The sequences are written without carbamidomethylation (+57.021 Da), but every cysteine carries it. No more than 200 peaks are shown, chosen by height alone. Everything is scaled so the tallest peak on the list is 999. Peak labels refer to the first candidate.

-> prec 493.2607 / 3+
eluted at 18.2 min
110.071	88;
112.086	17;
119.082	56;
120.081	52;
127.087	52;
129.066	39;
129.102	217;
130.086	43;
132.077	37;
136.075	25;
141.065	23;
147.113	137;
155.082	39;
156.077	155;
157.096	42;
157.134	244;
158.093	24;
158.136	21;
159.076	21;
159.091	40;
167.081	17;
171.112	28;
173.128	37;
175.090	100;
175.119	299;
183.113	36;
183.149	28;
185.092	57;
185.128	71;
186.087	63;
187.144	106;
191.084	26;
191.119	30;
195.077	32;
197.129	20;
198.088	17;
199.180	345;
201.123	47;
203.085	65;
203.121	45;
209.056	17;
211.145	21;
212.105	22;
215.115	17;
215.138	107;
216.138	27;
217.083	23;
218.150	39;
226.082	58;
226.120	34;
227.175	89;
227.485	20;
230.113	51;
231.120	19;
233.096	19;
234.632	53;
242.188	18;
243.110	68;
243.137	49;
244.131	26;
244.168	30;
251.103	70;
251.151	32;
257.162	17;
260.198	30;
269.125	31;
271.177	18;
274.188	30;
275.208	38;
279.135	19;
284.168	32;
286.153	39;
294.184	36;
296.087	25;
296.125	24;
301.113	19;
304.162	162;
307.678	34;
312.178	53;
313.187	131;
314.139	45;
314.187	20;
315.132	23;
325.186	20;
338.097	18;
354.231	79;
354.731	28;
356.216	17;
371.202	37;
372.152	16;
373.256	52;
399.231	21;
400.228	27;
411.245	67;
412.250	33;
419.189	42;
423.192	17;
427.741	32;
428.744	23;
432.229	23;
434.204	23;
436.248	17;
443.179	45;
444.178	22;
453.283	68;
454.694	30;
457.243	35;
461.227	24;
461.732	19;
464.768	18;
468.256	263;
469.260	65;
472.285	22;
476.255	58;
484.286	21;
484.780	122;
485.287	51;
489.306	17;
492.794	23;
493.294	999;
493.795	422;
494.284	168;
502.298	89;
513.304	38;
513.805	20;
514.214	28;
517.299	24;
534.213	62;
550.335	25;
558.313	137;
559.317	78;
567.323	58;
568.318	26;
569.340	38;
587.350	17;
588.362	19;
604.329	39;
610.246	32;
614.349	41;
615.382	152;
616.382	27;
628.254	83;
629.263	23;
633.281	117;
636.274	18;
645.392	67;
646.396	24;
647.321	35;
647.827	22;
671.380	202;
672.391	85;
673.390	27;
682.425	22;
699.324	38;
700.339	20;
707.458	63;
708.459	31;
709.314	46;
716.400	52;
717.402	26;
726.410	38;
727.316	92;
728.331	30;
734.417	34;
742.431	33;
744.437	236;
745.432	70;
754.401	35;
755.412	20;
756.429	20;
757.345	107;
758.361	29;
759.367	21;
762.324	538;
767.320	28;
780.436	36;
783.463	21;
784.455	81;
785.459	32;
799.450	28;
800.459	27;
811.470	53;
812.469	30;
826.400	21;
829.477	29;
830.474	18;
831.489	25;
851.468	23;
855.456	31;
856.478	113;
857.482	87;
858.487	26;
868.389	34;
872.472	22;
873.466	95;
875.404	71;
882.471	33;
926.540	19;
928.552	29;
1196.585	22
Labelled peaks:
m/z 156.077: y1 +H
m/z 284.168: y2 +K
m/z 371.202: y3 +S
m/z 468.256: y4 +P
m/z 234.632: y4^2
m/z 567.323: y5 +V
m/z 780.436: y8 +GGV
m/z 851.468: y9 +A
m/z 1196.585: y12 +SEE
m/z 647.321: y13^2 +P
m/z 185.128: b2 +AL
m/z 226.120: y4-NH3^2
m/z 325.186: y6-NH3^2
m/z 157.134: a2
m/z 110.071: imm(H)
m/z 158.136: a2+i
m/z 469.260: y4+i
m/z 647.827: y13^2+i
Best match: ALPSEEAGGVVPSKH - 85%
Modified residues: none | Theoretical neutral mass: 1476.7573 Da | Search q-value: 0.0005 | From protein: Involucrin (IVL, A0ABI0P6Q9) | Residues: 407-421 | Measured neutral mass: 1476.760 Da

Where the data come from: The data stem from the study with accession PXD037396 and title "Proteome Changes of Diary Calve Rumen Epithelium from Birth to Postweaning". Sample origin: Bos taurus. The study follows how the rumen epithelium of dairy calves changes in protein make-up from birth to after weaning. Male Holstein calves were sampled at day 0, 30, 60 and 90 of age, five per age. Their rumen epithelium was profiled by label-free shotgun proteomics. Recorded for this sample: strain: Holstein; material: rumen epithelium. The protease used was trypsin. Instrument: Q Exactive HF (fragmentation by HCD).